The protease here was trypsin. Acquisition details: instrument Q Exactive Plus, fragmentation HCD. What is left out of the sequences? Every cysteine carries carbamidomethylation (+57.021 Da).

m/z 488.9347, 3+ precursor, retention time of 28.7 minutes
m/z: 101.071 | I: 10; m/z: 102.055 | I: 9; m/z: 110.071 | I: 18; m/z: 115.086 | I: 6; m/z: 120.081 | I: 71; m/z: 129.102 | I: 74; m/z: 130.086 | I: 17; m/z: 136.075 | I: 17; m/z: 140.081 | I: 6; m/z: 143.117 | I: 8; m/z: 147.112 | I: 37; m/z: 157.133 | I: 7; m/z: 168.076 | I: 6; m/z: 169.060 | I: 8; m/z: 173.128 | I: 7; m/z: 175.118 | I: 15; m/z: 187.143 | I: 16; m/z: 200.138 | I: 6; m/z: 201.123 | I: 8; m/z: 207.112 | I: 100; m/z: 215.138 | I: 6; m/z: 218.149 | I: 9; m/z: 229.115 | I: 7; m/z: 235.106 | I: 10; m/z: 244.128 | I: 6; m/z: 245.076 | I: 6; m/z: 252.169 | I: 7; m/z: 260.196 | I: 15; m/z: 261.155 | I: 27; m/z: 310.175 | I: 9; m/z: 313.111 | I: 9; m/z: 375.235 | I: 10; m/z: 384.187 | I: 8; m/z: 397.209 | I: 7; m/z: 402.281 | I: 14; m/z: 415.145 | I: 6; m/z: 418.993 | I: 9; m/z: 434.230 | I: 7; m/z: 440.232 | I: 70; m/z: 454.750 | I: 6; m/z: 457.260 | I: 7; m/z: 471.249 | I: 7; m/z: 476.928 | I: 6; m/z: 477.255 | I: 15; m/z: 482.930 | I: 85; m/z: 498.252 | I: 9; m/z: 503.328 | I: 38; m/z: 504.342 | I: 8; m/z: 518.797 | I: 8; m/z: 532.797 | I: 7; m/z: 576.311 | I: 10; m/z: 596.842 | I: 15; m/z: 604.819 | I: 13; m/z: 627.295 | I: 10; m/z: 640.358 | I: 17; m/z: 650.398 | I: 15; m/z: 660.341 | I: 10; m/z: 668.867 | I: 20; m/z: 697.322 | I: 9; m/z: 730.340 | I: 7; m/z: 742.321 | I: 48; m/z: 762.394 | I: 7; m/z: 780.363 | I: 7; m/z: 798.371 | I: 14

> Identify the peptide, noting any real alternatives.
QGSGVRETFTVRK (99%)

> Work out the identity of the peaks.
a1 101.071, imm. E 102.055, imm. F 120.081, y1-18 129.102, y1-17 130.086, y1 147.112, b2-18 168.076, b2-17 169.060, internal SGV 244.128, y4^2 252.169, b4-17 313.111, y3 402.281, precursor-18^3 482.930, y4 503.328, y8^2 518.797, y10^2 596.842, y11^2 640.358, y5 650.398, y12^2 668.867, b7-17 697.322, b8-17 798.371

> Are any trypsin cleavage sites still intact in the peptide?
2: after R6 and R12.

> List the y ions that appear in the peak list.
y1, y3, y4, y5, y8, y10, y11 and y12.

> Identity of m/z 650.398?
The peak at m/z 650.398 is assigned to y5, which represents the last 5 residues (FTVRK), charge 1+.

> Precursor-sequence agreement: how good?
A theoretical m/z of 488.9354 puts the error at -1.5 ppm.